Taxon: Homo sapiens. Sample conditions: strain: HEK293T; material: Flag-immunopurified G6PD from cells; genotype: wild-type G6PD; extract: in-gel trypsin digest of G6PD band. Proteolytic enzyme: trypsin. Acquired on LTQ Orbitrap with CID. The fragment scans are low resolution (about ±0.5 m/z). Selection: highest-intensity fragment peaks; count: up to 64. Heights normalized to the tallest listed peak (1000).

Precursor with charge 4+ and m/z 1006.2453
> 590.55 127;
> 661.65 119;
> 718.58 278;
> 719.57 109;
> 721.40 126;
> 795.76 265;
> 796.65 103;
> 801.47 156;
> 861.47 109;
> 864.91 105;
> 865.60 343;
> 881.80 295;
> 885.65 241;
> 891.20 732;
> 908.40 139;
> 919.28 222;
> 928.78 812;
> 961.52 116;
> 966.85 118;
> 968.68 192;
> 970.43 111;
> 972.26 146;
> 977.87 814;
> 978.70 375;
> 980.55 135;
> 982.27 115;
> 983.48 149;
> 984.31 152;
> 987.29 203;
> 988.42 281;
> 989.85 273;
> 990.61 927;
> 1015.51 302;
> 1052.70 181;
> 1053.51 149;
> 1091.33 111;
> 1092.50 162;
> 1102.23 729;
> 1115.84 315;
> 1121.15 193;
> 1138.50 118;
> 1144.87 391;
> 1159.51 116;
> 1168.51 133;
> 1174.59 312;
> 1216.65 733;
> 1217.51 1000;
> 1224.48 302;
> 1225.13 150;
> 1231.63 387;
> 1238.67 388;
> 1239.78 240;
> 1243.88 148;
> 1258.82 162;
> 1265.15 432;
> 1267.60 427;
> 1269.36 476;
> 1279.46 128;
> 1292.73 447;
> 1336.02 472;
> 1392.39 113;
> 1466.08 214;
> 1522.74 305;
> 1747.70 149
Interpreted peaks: 590.55 y6; 661.65 y7; 718.58 y8; 719.57 y8 iso1; 795.76 y15++; 865.60 y9; 891.20 b23+++; 908.40 y25+++; 928.78 b8 or b24+++; 977.87 b25+++; 978.70 y10; 1015.51 b26+++; 1102.23 b28+++ or y20++; 1115.84 b19++; 1138.50 y21++; 1144.87 b30+++; 1159.51 b20++ or y31+++; 1216.65 b21++; 1224.48 y23++; 1238.67 y12; 1239.78 y12 iso1; 1279.46 y24-H2O++; 1292.73 b35+++; 1336.02 b23++; 1392.39 b24++; 1466.08 b25++; 1522.74 b26++
Likeliest peptide: TQVC(cam)GILREELFQGDAFHQSDTHIFIIM(ox)GASGDLAK via the M+1 peak, uncertain; or TQVC(cam)GILREELFQ(deam)GDAFHQSDTHIFIIM(ox)GASGDLAK, outside chance; or TQ(deam)VC(cam)GILREELFQGDAFHQSDTHIFIIM(ox)GASGDLAK, outside chance; or TQVC(cam)GILREELFQGDAFHQ(deam)SDTHIFIIM(ox)GASGDLAK, outside chance
Source protein: Glucose-6-phosphate 1-dehydrogenase (G6PD, P11413); Residues: 10-45